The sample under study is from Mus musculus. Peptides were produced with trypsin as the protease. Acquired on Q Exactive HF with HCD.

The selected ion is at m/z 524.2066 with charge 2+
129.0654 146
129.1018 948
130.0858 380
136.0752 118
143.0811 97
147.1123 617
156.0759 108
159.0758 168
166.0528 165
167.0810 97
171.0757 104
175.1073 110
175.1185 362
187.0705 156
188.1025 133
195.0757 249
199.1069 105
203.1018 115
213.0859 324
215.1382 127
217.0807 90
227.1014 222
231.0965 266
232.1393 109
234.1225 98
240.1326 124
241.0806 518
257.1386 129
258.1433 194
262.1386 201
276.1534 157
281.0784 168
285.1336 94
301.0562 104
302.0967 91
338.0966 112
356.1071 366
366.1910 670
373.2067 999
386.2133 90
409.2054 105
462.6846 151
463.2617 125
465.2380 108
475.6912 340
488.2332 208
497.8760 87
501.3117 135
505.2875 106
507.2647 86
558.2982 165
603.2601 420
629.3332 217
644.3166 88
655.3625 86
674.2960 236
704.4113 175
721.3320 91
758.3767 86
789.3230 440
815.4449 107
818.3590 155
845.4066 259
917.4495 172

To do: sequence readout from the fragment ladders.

Precursor m/z 524.2066 at 2+ works out to 1046.399 Da neutral mass.

y-ion series, C-terminus onward, starting at 19.018 (water plus a proton):
y1 147.1123: +128.0945 = K
y2 276.1534: +129.0411 = E
y3 373.2067: +97.0533 = P
y4 488.2332: +115.0265 = D
y5 603.2601: +115.0269 = D
y6 674.2960: +71.0359 = A
y7 789.3230: +115.0270 = D
Last y ion to whole peptide (MH+): 258.08 = a gap consistent with E + E

Reading, N- to C-terminus: [258.08]DADDPEK (unresolved stretches are given as masses).

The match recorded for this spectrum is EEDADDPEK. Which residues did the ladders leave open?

EE weighs 258.085, for the gap of 258.08.
Whole peptide: calculated 1046.404 Da, measured 1046.399.

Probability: 99%
Interpreted peaks: y1-H2O at 129.1018, y1-NH3 at 130.0858, y1 at 147.1123, a2 at 231.0965, b2-H2O at 241.0806, y2-H2O at 258.1433, y2 at 276.1534, int(DAD) at 302.0967, b3-H2O at 356.1071, y3 at 373.2067, y4 at 488.2332, y5 at 603.2601, y6 at 674.2960, y7 at 789.3230